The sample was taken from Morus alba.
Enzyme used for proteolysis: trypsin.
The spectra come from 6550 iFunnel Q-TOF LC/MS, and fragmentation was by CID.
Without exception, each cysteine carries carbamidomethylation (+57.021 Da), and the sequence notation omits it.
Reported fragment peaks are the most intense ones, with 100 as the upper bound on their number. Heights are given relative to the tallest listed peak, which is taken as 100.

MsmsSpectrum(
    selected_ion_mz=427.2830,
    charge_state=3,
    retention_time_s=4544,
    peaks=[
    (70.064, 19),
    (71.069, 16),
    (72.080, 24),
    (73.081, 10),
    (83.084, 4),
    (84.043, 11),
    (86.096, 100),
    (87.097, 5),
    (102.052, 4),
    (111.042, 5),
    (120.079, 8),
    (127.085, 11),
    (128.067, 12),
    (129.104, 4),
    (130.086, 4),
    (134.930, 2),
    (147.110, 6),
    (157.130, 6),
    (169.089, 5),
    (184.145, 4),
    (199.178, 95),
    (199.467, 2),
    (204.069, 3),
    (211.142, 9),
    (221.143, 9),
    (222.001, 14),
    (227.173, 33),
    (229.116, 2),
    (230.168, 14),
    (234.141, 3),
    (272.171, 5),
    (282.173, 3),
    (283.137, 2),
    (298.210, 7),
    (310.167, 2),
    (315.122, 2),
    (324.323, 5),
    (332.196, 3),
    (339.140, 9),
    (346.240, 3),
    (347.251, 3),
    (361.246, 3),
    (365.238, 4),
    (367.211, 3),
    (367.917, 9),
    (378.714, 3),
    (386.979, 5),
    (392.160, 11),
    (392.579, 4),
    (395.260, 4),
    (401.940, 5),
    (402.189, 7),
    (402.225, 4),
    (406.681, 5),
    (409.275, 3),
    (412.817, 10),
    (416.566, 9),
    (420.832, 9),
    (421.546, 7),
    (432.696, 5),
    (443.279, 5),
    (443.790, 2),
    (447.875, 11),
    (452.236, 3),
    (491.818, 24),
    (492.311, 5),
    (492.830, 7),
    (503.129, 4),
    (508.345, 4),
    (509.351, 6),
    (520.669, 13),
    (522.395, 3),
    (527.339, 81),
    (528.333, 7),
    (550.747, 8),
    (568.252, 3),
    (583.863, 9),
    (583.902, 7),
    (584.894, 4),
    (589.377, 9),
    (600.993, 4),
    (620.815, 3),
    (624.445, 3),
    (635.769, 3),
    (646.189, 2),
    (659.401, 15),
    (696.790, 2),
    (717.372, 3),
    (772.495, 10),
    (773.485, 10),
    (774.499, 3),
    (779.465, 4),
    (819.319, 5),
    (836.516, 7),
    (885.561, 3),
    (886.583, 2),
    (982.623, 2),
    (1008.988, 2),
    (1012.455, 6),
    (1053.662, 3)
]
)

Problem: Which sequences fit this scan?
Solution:
* LIAPILAELAKK (confidence 0.99)

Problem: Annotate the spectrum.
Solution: {"y1+": 147.110, "y3+": 346.240, "y4++": 230.168, "y6+": 659.401, "y7+": 772.495, "y8+": 885.561, "y9+": 982.623, "y9++": 491.818, "y10+": 1053.662, "y10++": 527.339, "y11++": 583.863, "b2+": 227.173, "b3+": 298.210, "b4+": 395.260, "b5+": 508.345, "y1-NH3+": 130.086, "a2+": 199.178, "int(PI)": 211.142, "imm P": 70.064, "imm E-H2O": 84.043, "imm L/I": 86.096, "imm L/I isotope": 87.097}

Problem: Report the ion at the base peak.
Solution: What appears at m/z 86.096 is imm L/I, namely the immonium ion of leucine or isoleucine.